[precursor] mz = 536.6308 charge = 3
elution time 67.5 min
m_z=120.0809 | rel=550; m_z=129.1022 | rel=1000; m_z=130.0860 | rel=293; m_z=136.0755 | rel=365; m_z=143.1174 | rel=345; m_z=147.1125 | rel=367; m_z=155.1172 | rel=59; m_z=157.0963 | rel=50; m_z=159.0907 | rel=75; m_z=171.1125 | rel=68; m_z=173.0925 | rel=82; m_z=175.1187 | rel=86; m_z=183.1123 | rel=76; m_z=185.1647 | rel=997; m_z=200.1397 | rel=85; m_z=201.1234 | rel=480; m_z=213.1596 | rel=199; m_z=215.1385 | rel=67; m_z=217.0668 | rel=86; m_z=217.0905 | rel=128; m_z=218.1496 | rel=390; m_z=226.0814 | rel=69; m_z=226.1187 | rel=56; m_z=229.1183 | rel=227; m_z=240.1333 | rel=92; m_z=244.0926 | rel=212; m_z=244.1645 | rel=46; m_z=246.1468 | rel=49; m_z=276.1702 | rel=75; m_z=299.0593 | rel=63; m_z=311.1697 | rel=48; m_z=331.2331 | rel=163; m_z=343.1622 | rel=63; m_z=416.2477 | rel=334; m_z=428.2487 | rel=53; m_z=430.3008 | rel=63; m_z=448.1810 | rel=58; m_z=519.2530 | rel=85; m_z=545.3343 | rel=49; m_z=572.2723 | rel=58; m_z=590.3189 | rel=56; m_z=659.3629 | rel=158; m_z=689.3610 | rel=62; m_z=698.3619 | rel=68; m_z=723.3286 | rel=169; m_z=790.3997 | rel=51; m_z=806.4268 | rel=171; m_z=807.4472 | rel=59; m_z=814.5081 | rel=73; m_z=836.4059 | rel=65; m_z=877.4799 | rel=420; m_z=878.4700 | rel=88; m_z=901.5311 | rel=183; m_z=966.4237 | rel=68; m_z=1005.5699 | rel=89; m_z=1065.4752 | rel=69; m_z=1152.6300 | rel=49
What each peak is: 147.11 -> y1 +K, 218.15 -> y2 +A, 331.23 -> y3 +I, 430.30 -> y4 +V, 545.33 -> y5 +D, 659.36 -> y6 +N, 806.43 -> y7 +F, 877.48 -> y8 +A, 1005.57 -> y9 +K, 1152.63 -> y10 +F, 698.36 -> y12^2+ +EN, 213.16 -> b2 +LV, 129.10 -> y1-H2O, 130.09 -> y1-NH3, 200.14 -> y2-H2O, 201.12 -> y2-NH3, 689.36 -> y12-H2O^2+, 185.16 -> a2, 226.08 -> int EN-H2O, 229.12 -> int VE, 244.09 -> int EN, 276.17 -> int FK, 343.16 -> int VEN, 448.18 -> int AFND, 519.25 -> int ENFK, 120.08 -> immonium F
Candidate: LVENFKAFNDVIAK - 99%
Mods: none
Elemental formula: C75H118N18O21
Calculated mass: 1606.8719 Da
Mass error: -0.8 ppm
Share of listed intensity explained: 67%
Bonds covered: 11 of 13
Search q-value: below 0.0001
Source protein: Large ribosomal subunit protein uL1 (rplA, Q8DSY0)
Residues: 185-198
Measured neutral mass: 1606.871 Da
Residues the ladder does not order: L1-V2, E3-N4

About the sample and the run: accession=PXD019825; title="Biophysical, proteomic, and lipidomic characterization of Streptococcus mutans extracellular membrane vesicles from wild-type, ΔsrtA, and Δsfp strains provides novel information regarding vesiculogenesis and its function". Sample organism: Streptococcus mutans serotype C. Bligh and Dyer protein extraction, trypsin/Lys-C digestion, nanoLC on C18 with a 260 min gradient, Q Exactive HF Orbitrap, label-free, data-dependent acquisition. Recorded for this sample: material: cytoplasmic membrane; medium: Terleckyj defined medium; genotype: srtA deletion. Protease used: trypsin. The measurements were made on Q Exactive HF.